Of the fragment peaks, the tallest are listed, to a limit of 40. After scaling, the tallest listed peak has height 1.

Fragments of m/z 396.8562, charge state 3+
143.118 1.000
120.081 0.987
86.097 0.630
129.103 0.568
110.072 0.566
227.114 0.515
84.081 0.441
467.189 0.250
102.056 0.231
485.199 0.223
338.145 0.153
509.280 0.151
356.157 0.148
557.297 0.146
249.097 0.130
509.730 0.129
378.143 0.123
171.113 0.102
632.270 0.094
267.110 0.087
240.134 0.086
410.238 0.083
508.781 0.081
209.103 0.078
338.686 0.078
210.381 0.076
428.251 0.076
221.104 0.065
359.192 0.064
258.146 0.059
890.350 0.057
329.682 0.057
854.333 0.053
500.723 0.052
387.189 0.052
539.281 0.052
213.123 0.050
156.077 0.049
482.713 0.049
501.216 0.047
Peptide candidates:
1. GLKEEFEEHA 99%
Modifications: none | Molecular formula: C52H77N13O19 | Mass error: +0.8 ppm | Share of listed intensity explained: 82% | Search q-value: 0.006 | Protein match: Acyl-CoA-binding domain-containing protein 6 (ACBP6, P57752) | Precursor neutral mass: 1187.547 Da
Explained peaks:
a2: 143.12
F immonium: 120.08
L/I immonium: 86.10
H immonium: 110.07
y2: 227.11
K-NH3 immonium: 84.08
y4-H2O: 467.19
E immonium: 102.06
y4: 485.20
y3-H2O: 338.15
y3: 356.16
b5: 557.30
internal EH-H2O: 249.10
y8^2: 509.73
b2: 171.11
y5: 632.27
internal EH: 267.11
internal KE-H2O: 240.13
b4-H2O: 410.24
y2-H2O: 209.10
b4: 428.25
internal KE: 258.15
y7: 890.35
y8-H2O^2: 500.72
internal KEE: 387.19
b5-H2O: 539.28
y8-NH3^2: 501.22

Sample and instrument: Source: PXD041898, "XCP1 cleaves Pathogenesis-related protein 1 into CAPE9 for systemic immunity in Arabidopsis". Species: Arabidopsis thaliana. Conditions of this sample: material: Leaf; genotype: wild type; treatment: salicylic acid. The proteins had been digested by trypsin. Instrument used: Q Exactive HF.